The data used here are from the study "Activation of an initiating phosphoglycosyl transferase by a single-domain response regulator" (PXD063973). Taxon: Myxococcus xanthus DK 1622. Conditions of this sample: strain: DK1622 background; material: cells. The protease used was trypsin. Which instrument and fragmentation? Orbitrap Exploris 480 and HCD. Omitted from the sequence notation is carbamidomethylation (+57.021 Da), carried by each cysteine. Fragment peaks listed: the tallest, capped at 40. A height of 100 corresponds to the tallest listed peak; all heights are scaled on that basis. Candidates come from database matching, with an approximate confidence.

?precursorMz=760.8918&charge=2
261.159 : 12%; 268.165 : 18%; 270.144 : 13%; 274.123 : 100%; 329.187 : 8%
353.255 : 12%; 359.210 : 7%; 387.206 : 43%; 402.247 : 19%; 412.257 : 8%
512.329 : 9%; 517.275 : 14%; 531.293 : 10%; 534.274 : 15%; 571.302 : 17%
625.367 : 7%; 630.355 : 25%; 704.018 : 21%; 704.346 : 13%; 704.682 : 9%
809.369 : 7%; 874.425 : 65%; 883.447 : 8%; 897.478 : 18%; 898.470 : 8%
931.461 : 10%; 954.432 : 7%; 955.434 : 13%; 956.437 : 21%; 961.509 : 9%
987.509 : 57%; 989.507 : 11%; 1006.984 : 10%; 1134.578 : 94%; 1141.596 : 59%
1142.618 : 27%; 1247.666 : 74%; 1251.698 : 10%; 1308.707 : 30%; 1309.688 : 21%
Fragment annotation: 261.159: internal IF, 274.123: b2, 359.210: a3, 387.206: b3, 402.247: y4, 517.275: y5, 534.274: b4, 630.355: y6, 874.425: y8, 987.509: y9, 1134.578: y10, 1247.666: y11
Interpretation: CIIFIDEIDAVGR, probability 99%
Mods: only the fixed ones | Elemental formula: C67H109N17O21S | Theoretical neutral mass: 1519.7705 Da | Precursor error: -0.9 ppm | Explained intensity: 56% | Observed mass: 1519.769 Da